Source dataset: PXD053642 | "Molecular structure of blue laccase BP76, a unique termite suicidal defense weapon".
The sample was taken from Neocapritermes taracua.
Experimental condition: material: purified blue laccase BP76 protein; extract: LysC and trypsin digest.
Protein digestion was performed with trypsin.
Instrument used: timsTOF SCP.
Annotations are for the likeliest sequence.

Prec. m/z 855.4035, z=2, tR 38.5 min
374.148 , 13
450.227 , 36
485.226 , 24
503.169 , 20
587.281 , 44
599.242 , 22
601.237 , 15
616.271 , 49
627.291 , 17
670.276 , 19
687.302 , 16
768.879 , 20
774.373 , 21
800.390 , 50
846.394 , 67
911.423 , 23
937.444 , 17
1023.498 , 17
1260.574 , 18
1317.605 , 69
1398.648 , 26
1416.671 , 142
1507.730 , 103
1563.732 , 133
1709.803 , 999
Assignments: 450.227 y4, 587.281 y5, 1023.498 y8, 1507.730 y13, 374.148 b4, 616.271 b6, 687.302 b7, 800.390 b8, 937.444 b9, 1260.574 b11, 1317.605 b12, 1416.671 b13, 1563.732 b14, 599.242 b6-NH3, 670.276 b7-NH3, 1398.648 b13-H2O, 846.394 parent-H2O++, 1709.803 parent
ID: MAGNELAIHWHGVFQ [secure, 99%]
Modified residues: none; Elemental formula: C78H112N22O20S; Precursor error: -12.8 ppm; Backbone bonds with an ion: 11 of 14; Neutral mass: 1708.792 Da; Cleavage: one end was not made by the enzyme